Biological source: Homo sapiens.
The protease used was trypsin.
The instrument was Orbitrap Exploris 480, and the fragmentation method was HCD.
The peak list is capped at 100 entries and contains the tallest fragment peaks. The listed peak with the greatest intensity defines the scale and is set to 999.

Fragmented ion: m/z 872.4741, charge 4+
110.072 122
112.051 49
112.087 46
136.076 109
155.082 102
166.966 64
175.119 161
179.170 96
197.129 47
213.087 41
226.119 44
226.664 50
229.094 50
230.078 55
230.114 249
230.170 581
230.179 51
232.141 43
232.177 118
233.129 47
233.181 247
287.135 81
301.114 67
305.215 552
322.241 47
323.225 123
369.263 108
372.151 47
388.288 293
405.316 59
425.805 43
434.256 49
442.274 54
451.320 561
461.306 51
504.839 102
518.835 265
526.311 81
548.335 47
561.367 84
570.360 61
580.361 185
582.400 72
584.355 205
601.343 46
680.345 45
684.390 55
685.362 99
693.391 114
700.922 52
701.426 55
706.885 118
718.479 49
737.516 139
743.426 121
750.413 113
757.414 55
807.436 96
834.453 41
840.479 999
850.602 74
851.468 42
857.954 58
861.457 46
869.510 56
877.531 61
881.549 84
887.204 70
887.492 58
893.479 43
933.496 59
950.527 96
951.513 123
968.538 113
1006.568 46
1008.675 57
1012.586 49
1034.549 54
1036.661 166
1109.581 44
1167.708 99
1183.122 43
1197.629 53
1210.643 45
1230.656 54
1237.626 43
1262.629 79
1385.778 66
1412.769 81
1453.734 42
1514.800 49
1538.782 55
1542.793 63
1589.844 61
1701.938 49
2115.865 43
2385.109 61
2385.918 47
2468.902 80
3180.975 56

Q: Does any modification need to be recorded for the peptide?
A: Modified: yes (a TMTpro tag on the N-terminus, a TMTpro tag on K1, dioxidation on W6, a TMTpro tag on K14 and a TMTpro tag on K19).

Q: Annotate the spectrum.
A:
* 451.320 = y1 +K[TMTpro]
* 580.361 = y2 +E
* 743.426 = y3 +Y
* 840.479 = y4 +P
* 968.538 = y5 +Q
* 700.922 = y6(2+) +K[TMTpro]
* 1701.938 = y9 +ADD
* 851.468 = y9(2+)
* 737.516 = b1 +[TMTpro]-K[TMTpro]
* 369.263 = b1(2+)
* 850.602 = b2 +L
* 425.805 = b2(2+)
* 1036.661 = b4 +GE
* 518.835 = b4(2+)
* 1167.708 = b5 +M
* 584.355 = b5(2+)
* 1385.778 = b6 +W[Dioxidation]
* 693.391 = b6(2+)
* 750.413 = b7(2+) +N
* 807.436 = b8(2+) +N
* 857.954 = b9(2+) +T
* 893.479 = b10(2+) +A
* 950.527 = y5-H2O
* 951.513 = y5-NH3
* 684.390 = b6-H2O(2+)
* 1008.675 = a4
* 287.135 = int. NTA
* 136.076 = Imm-Y
* 305.215 = cleaved tag
* 701.426 = y6(2+)+i

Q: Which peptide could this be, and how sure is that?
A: [TMTpro]-K[TMTpro]LGEMW[Dioxidation]NNTAADDK[TMTpro]QPYEK[TMTpro] (probable)